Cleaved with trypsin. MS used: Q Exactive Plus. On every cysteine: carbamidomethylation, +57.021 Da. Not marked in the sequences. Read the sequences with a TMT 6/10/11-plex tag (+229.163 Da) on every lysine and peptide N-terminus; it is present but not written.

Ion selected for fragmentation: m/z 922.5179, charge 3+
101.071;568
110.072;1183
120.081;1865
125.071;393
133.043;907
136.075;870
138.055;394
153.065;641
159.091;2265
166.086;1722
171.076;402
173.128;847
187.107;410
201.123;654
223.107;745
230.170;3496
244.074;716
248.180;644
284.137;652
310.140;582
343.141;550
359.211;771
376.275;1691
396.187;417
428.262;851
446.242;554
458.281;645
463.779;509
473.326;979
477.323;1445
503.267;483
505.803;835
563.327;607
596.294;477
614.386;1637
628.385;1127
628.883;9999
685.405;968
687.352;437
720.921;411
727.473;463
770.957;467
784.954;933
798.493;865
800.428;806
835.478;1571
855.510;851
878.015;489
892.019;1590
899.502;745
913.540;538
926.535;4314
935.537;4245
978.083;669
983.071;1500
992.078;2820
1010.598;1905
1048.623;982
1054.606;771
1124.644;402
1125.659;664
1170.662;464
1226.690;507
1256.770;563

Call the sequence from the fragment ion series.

Precursor (3+) at m/z 922.5179: neutral mass 2764.532 Da.

The y series goes from the C-terminus, and its starting value is water plus a proton (19.018):
y1 376.275: +357.257 = K(+229.16)
y2 477.323: +101.048 = T
y3 614.386: +137.063 = H
y4 727.473: +113.087 = L/I
y5 913.540: +186.067 = W
y6 1010.598: +97.058 = P
Beyond the last y ion, up to the whole peptide (MH+): 1754.94 = unidentified residues

b ladder, starting at 1.007 for a proton, read from the N-terminus:
b2 458.281: +457.274 = possibly D + L/I, or E + V, or M + P, after taking off the terminal +229.16
b4 685.405: +227.124 = possibly A + R, or L/I + N, or Q + V
b5 798.493: +113.088 = L/I
b6 855.510: +57.017 = G
b7 926.535: +71.025 = A
b8 1054.606: +128.071 = Q
b9 1125.659: +71.053 = A
b10 1226.690: +101.031 = T

Between the cleavages of b 1226.690 and y 1010.598, by the precursor mass: 529.26 = unidentified residues

Reading, N- to C-terminus: [457.274][227.124]LGAQAT[529.26]PWLHTK (unresolved stretches are given as masses). Read L as L or I.

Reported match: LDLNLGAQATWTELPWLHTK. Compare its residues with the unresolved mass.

Gap 457.274 -> (+229.16)-LD (457.274)
Gap 227.124 -> LN (227.127)
Gap 529.26 -> WTEL (529.254)
Calculated mass 2764.532 Da; observed 2764.532 Da.

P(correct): 99%
Peak annotations:
- 376.275: y1 +K
- 477.323: y2 +T
- 614.386: y3 +H
- 727.473: y4 +L
- 913.540: y5 +W
- 1010.598: y6 +P
- 505.803: y6 2+
- 458.281: b2 +LD
- 685.405: b4 +LN
- 798.493: b5 +L
- 855.510: b6 +G
- 926.535: b7 +A
- 1054.606: b8 +Q
- 1125.659: b9 +A
- 1226.690: b10 +T
- 101.071: imm. Q
- 110.072: imm. H
- 159.091: imm. W
- 230.170: cleaved tag